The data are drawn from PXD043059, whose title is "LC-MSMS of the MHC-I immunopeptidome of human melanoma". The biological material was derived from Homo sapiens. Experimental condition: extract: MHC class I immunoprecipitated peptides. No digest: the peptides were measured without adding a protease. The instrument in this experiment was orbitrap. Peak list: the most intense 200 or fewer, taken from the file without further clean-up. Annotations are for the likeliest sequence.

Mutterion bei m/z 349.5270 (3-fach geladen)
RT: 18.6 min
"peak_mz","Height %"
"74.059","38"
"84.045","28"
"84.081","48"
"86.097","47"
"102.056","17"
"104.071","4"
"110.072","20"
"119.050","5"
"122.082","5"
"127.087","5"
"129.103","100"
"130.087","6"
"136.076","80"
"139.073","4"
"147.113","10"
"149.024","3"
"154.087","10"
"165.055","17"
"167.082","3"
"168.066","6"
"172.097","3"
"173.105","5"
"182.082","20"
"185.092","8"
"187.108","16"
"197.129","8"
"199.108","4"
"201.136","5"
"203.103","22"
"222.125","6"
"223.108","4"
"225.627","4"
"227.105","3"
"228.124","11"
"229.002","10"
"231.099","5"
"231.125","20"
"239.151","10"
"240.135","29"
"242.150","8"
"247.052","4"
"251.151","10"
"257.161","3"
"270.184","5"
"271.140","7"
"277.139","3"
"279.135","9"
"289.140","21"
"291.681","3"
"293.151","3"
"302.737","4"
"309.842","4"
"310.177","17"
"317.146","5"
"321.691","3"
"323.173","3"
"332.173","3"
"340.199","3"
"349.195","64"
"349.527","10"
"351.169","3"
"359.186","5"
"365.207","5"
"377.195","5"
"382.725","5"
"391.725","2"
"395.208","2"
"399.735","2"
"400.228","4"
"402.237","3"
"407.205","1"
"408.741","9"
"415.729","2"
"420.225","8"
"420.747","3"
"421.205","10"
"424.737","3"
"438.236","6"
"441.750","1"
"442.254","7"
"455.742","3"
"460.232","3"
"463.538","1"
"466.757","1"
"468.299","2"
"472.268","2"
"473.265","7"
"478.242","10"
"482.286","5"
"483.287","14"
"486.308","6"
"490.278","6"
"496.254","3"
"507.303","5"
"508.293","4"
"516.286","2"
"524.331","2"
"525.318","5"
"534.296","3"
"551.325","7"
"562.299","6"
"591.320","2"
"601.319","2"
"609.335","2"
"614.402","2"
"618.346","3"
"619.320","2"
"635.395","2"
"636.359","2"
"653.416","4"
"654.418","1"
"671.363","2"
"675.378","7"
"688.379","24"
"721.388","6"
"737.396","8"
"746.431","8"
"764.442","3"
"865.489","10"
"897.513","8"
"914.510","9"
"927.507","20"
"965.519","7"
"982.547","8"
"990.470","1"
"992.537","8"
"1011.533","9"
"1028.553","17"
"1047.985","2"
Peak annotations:
  182.08 y1 +Y
  310.18 y2 +K
  438.24 y3 +Q
  551.33 y4 +L
  688.38 y5 +H
  408.74 y6^2+ +K
  473.27 y7^2+ +E
  231.10 b2 +TE
  496.25 b4 +KH
  609.34 b5 +L
  737.40 b6 +Q
  865.49 b7 +K
  293.15 y2-NH3
  420.23 y3-H2O
  421.21 y3-NH3
  534.30 y4-NH3
  400.23 y6-NH3^2+
  927.51 y7-H2O
  478.24 b4-H2O
  424.74 b7-NH3^2+
  74.06 a1
  203.10 a2
  349.53 p^3+
  507.30 internal-KHLQ
  508.29 internal-EKHL
  84.05 imm. E-H2O
  84.08 imm. K-NH3
  86.10 imm. L/I
  102.06 imm. E
  110.07 imm. H
  136.08 imm. Y
First choice: TEKHLQKY
Match probability: 0.99
Could also be: n/a
PTMs: none; Molecular formula: C47H75N13O14; Theoretical neutral mass: 1045.5556 Da; Mass error: +3.4 ppm; Cleavages seen: 7 of 7; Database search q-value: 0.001; Protein: m7GpppX diphosphatase (DCPS, Q96C86); Location: 136-143; Species: Homo sapiens; Order not shown by the fragments: none